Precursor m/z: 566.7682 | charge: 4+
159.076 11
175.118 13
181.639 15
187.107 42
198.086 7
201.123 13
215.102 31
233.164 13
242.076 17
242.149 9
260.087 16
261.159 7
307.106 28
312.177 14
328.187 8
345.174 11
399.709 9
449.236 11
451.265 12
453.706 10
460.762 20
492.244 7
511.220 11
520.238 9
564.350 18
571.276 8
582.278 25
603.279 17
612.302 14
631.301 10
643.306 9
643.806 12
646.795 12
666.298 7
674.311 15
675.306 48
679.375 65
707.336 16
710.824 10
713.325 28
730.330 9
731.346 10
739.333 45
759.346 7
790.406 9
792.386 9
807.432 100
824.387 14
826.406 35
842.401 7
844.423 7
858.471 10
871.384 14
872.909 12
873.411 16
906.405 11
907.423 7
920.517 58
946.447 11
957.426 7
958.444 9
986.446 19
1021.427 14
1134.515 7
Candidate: GSDIFPGLGAGSALDFM(+15.99)YHHR
Match confidence: 99%
Runners-up: none in contention
Cleavages seen: 18 of 20; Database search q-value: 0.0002; Species: Saccharomyces cerevisiae; Neutral mass: 2263.044 Da
Fragment assignments:
* 159.08 = SA internal
* 175.12 = y1
* 233.16 = IF-CO internal
* 242.08 = b3-H2O
* 242.15 = LGA internal
* 260.09 = b3
* 261.16 = IF internal
* 312.18 = y2
* 449.24 = y3
* 453.71 = y6^2
* 492.24 = a5
* 511.22 = y7^2
* 520.24 = b5
* 571.28 = y9-CH4SO^2
* 582.28 = y16^3
* 603.28 = y9^2
* 612.30 = y4
* 631.30 = y17^3
* 643.31 = y11-CH4SO^2
* 643.81 = y11-CH4SO^2 M+1
* 646.80 = y10^2
* 666.30 = y11-H2O^2
* 674.31 = b7
* 675.31 = y11^2
* 707.34 = y19^3
* 710.82 = y12^2
* 730.33 = y13-H2O^2
* 739.33 = y13^2
* 792.39 = y15-CH4SO^2
* 824.39 = y15^2
* 826.41 = b9-H2O
* 842.40 = y6-CH4SO
* 844.42 = b9
* 872.91 = y16^2
* 873.41 = y16^2 M+1
* 906.41 = y6
* 946.45 = y17^2
* 957.43 = y7-CH4SO
* 1021.43 = y7
* 1134.52 = y8

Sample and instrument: The biological material was derived from Saccharomyces cerevisiae. Sample details: strain: BY4741; material: isolated vacuoles; genotype: wild type; time: stationary phase. Peptides were generated by digestion with trypsin. MS2 spectra: HCD, acquired on Orbitrap Eclipse.